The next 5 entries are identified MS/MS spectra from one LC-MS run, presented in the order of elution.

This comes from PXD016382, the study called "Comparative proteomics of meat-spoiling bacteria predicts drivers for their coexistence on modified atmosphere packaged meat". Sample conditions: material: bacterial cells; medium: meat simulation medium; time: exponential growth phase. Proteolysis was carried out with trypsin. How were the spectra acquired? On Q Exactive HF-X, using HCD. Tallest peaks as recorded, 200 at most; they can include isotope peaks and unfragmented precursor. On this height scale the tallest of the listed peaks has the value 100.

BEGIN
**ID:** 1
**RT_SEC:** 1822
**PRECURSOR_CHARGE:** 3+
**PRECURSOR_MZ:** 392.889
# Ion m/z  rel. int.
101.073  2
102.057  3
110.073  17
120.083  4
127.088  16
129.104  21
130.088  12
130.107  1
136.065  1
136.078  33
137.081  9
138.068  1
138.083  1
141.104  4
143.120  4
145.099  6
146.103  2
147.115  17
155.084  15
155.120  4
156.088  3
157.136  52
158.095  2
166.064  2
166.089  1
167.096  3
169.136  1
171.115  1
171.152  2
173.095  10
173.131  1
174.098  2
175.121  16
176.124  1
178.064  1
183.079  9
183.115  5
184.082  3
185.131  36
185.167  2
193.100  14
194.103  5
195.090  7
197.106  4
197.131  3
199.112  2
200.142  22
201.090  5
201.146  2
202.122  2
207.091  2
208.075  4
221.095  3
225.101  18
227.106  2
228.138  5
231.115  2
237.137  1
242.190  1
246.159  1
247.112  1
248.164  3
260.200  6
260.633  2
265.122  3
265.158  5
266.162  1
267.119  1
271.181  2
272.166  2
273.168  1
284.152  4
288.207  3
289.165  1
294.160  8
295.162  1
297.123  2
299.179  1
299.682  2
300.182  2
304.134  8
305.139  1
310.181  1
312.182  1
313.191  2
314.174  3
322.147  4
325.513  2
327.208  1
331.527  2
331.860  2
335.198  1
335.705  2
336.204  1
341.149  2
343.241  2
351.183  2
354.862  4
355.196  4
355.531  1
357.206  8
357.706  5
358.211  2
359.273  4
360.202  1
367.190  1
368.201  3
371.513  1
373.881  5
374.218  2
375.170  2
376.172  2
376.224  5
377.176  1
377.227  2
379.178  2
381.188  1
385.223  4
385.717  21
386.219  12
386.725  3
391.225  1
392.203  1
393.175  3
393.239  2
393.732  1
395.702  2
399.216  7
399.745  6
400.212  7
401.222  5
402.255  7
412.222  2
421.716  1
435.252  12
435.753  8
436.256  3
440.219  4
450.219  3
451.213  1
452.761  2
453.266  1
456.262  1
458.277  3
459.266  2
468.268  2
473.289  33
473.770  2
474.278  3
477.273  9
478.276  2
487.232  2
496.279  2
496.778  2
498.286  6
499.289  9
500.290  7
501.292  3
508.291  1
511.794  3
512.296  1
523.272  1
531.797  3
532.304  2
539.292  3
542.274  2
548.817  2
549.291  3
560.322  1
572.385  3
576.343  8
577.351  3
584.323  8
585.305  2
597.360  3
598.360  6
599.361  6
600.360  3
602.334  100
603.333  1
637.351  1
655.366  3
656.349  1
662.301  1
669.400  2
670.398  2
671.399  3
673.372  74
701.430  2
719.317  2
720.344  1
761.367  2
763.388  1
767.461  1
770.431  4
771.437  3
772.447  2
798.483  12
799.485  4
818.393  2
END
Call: GPSHPENVVLK - high
Fragment annotation: y1-H2O+ = 129.104; y1+ = 147.115; imm H = 110.073; a2+ = 127.088; b2+ = 155.084; y1-NH3+ = 130.088; y7+ = 798.483; y7++ = 399.745; y2+ = 260.200; y10+++ = 373.881; y7+ M+1 = 799.485; y3+ = 359.273; y9++ = 511.794; b2+ M+1 = 156.088; imm E = 102.057; y5+ = 572.385; b7+ = 719.317; y10+++ M+1 = 374.218; y8-H2O++ = 459.266; a4+ = 351.183; y6+ = 701.430; b8+ = 818.393; b4+ = 379.178; y2-H2O+ = 242.190; y10++ = 560.322; y9++ M+1 = 512.296; y1-H2O+ M+1 = 130.107

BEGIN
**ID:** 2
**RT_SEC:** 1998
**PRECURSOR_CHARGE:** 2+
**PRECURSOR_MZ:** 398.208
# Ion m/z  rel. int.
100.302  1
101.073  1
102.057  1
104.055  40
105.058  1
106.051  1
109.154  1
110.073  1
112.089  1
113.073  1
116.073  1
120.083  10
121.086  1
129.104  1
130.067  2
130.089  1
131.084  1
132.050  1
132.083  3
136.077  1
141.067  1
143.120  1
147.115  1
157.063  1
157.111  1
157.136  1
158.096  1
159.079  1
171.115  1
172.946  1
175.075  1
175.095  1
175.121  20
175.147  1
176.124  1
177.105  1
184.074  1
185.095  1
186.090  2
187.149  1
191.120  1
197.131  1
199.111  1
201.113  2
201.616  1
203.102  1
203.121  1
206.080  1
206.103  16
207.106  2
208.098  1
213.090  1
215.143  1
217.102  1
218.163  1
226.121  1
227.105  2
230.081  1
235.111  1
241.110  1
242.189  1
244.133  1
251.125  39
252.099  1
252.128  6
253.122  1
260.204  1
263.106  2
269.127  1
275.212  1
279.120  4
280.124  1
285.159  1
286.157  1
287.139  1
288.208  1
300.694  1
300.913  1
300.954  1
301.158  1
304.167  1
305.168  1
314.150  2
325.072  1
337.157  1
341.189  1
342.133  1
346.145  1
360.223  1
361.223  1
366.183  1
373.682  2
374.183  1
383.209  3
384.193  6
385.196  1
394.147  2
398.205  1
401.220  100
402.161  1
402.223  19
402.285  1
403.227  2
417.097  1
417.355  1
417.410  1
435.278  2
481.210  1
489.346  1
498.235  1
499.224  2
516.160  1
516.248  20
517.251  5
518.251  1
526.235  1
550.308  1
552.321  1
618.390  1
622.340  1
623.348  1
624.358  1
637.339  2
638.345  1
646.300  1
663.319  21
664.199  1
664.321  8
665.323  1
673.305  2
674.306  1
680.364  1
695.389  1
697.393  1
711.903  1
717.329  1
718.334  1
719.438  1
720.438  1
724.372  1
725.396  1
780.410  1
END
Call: ASSDFIR - high
Fragment annotation: y1+ = 175.121; imm F = 120.083; y5+ = 637.339; y3+ = 435.278; a2+ = 131.084; y1+ M+1 = 176.124; y6+ = 724.372; y4+ = 550.308; b2+ = 159.079; imm F M+1 = 121.086; y5+ M+1 = 638.345; parent++ = 398.205; y2+ = 288.208; b2-H2O+ = 141.067

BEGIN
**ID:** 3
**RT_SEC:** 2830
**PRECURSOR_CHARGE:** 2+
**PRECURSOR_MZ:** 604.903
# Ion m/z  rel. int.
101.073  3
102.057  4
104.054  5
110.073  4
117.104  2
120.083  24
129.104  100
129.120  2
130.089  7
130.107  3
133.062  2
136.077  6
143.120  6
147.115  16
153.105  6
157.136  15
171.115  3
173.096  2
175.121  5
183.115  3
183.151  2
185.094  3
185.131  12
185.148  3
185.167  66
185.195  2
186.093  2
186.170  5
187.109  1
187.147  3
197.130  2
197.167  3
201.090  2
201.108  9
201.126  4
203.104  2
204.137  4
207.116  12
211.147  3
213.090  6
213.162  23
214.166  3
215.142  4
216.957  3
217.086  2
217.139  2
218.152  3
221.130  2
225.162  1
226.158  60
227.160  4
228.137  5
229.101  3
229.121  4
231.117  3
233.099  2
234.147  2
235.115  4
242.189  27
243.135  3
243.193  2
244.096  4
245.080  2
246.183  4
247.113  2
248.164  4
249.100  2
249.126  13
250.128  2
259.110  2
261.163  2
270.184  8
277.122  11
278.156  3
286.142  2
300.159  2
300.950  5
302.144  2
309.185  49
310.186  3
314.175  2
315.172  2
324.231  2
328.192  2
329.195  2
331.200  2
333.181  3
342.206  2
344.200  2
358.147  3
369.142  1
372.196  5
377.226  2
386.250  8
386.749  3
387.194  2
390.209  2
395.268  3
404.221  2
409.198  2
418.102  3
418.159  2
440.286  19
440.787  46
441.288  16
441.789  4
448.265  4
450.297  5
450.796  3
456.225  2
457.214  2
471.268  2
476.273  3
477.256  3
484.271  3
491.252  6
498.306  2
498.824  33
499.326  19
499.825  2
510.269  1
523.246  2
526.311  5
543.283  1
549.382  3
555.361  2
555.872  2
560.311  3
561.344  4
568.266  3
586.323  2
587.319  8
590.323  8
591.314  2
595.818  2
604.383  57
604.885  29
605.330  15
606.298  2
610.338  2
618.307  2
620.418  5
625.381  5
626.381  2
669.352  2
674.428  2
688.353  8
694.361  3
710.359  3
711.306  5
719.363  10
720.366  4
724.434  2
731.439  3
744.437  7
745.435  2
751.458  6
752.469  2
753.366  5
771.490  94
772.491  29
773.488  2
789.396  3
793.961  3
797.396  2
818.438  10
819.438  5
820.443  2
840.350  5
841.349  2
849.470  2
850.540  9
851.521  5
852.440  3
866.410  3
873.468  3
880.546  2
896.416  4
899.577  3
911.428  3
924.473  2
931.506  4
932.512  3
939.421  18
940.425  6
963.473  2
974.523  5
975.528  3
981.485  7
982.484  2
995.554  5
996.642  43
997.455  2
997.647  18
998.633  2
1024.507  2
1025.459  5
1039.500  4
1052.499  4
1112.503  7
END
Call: VIPKPIIAMVK - very high
Fragment annotation: y1-H2O+ = 129.104; y7+ = 771.490; a2+ = 185.167; y9+ = 996.642; y9++ = 498.824; y7+ M+1 = 772.491; b2+ = 213.162; y9++ M+1 = 499.326; y9+ M+1 = 997.647; y1+ = 147.115; y7++ = 386.250; y1-NH3+ = 130.089; int PIIAMV = 625.381; y8++ = 450.297; a2+ M+1 = 186.170; imm M = 104.054; int PKPIIA = 620.418; int PIIAM = 526.311; y5+ = 561.344; y4+ = 448.265; y2+ = 246.183; y1-H2O+ M+1 = 130.107; y7++ M+1 = 386.749; int PKPII = 549.382; int PIIA = 395.268; y8++ M+1 = 450.796; b2+ M+1 = 214.166; y3+ = 377.226; y7+ M+2 = 773.488; y10++ = 555.361; int PII = 324.231; int PIIAMV M+1 = 626.381; y9++ M+2 = 499.825

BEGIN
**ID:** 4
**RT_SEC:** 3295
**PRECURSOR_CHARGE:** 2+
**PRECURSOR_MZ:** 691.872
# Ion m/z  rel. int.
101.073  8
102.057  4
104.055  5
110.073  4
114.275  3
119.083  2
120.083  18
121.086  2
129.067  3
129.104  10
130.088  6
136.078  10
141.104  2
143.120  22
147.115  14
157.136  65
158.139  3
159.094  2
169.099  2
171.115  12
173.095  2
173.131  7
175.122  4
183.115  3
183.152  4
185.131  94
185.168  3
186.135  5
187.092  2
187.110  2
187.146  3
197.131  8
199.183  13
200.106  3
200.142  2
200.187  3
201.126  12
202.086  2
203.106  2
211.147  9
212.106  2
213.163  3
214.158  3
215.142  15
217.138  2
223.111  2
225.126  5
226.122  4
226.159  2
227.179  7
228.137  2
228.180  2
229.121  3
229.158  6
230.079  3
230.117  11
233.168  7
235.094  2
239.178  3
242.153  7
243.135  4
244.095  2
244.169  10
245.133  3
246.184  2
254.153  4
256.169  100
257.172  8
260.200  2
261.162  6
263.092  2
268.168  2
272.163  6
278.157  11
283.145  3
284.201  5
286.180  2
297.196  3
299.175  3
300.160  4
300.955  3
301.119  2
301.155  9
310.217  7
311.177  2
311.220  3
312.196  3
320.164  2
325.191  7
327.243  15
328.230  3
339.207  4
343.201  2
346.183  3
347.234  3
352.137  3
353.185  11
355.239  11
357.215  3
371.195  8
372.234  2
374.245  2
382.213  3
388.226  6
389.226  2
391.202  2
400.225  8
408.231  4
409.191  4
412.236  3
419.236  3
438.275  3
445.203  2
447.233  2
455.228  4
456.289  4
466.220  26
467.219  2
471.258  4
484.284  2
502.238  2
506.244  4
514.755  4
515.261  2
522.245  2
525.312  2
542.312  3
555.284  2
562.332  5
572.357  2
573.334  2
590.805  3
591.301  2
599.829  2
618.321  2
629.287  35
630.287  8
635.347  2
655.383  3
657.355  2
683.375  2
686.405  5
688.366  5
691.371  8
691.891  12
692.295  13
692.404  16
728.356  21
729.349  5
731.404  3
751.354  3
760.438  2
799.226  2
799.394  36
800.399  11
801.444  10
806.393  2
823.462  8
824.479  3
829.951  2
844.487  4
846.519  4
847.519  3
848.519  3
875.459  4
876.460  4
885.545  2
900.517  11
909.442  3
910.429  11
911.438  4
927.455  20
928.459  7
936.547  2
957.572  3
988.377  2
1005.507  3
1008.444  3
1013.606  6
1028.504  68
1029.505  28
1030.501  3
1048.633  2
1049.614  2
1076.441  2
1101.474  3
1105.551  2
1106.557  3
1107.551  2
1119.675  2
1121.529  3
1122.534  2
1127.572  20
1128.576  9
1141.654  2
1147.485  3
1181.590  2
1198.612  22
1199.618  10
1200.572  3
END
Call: ALAVTQAVYGMMK - very high
Fragment annotation: b3+ = 256.169; b2+ = 185.131; y9+ = 1028.504; a2+ = 157.136; y7+ = 799.394; y5+ = 629.287; y9+ M+1 = 1029.505; y4+ = 466.220; y11+ = 1198.612; int AV-CO = 143.120; y6+ = 728.356; y10+ = 1127.572; y8+ = 927.455; a4+ = 327.243; y1+ = 147.115; int AV = 171.115; int VT = 201.126; y7+ M+1 = 800.399; b4+ = 355.239; int TQ = 230.117; y2+ = 278.157; y8-NH3+ = 910.429; imm Y = 136.078; y1-H2O+ = 129.104; y11+ M+1 = 1199.618; y10+ M+1 = 1128.576; int TQA = 301.155; imm Q = 101.073; b3+ M+1 = 257.172; y5+ M+1 = 630.287; int AVTQ = 400.225; int VT-CO = 173.131; y8+ M+1 = 928.459; int AVT = 272.163; y1-NH3+ = 130.088; b2+ M+1 = 186.135; imm M = 104.055; int LAV = 284.201; b5+ = 456.289; int AVT-H2O = 254.153; y9-NH3++ = 506.244; y9++ = 514.755; y8-NH3+ M+1 = 911.438; int YGM = 352.137; y9+ M+2 = 1030.501; y11-H2O++ = 590.805; a2+ M+1 = 158.139; b7+ = 655.383; int VT-H2O = 183.115; int TQA-H2O = 283.145; b5-H2O+ = 438.275; int QAV = 299.175; int QA = 200.106; y9++ M+1 = 515.261; y10-H2O++ = 555.284; int VYG = 320.164; y11-NH3+ = 1181.590; int TQ-H2O = 212.106; int AVYG = 391.202; int MM = 263.092

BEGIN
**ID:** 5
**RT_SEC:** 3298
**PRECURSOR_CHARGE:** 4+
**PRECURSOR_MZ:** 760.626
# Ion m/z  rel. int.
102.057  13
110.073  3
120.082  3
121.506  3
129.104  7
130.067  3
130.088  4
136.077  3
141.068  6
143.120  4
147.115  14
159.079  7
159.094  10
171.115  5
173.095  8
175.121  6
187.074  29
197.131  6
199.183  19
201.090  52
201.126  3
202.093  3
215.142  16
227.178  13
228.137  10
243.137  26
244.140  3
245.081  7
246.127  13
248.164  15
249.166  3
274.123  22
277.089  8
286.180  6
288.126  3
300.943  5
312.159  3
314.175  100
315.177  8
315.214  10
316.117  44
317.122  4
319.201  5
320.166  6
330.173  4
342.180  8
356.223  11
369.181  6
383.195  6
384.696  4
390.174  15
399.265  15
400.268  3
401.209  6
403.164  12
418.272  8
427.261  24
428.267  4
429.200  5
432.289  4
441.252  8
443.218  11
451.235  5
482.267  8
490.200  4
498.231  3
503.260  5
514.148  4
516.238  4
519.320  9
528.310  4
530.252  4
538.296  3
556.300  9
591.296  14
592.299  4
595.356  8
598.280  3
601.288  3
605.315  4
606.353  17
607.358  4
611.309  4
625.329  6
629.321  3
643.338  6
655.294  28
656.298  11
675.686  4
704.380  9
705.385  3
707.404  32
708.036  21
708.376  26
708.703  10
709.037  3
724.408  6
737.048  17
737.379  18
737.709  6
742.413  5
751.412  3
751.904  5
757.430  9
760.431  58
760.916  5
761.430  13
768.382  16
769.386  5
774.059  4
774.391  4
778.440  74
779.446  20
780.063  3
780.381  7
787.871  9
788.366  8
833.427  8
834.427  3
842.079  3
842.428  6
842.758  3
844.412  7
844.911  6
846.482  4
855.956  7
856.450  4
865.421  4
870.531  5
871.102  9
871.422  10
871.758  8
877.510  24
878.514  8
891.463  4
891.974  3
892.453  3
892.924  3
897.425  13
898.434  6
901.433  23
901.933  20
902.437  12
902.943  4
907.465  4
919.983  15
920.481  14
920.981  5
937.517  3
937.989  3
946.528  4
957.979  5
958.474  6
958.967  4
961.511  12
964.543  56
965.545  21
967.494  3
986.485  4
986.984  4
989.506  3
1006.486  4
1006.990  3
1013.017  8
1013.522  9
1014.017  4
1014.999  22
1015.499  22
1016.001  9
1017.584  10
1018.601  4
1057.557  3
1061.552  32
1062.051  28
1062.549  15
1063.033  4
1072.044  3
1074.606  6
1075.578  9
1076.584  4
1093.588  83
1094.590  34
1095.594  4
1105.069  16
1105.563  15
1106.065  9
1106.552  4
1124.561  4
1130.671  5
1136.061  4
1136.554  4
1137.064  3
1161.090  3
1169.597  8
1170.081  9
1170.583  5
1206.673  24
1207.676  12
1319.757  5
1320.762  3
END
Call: ADEISWESPWGAGRPGWHIEC[Carbamidomethyl]SVLATK - very high
Fragment annotation: b3+ = 316.117; y19++ = 1061.552; b2+ = 187.074; y19++ M+1 = 1062.051; y19+++ M+1 = 708.376; y19+++ = 708.036; y20+++ M+1 = 737.379; y20+++ = 737.048; y20++ = 1105.069; y2+ = 248.164; y17++ = 919.983; y20++ M+1 = 1105.563; y19++ M+2 = 1062.549; y1+ = 147.115; y17++ M+1 = 920.481; imm E = 102.057; imm W = 159.094; y23+++ = 871.102; y18++ M+1 = 1013.522; y20++ M+2 = 1106.065; y21++ = 1169.597; y18++ = 1013.017; a2+ = 159.079; y15++ = 855.956; y1-H2O+ = 129.104; y20+++ M+2 = 737.709; a4+ = 401.209; b4+ = 429.200; y17++ M+2 = 920.981; y3+ = 319.201; y8+ = 907.465; b3+ M+1 = 317.122; y15++ M+1 = 856.450; y1-NH3+ = 130.088; y16++ = 891.463; b5+ = 516.238; y18++ M+2 = 1014.017; y18+++ = 675.686; y4+ = 432.289; y22+++ = 842.079; y21-NH3++ = 1161.090; y21+++ = 780.063; b5-H2O+ = 498.231; y2+ M+1 = 249.166; a3+ = 288.126; imm H = 110.073
Likely also present: AELIESVATSTGLTK, charge 2, m/z 760.43; its peaks: b2+ = 201.090; b3+ = 314.175; y4+ = 418.272; b4+ = 427.261; y5+ = 519.320; y6+ = 606.353; b6+ = 643.338; y7+ = 707.404; b7+ = 742.413; y8+ = 778.440; y9+ = 877.510; y10+ = 964.543; y11+ = 1093.588; y12+ = 1206.673; y13+ = 1319.757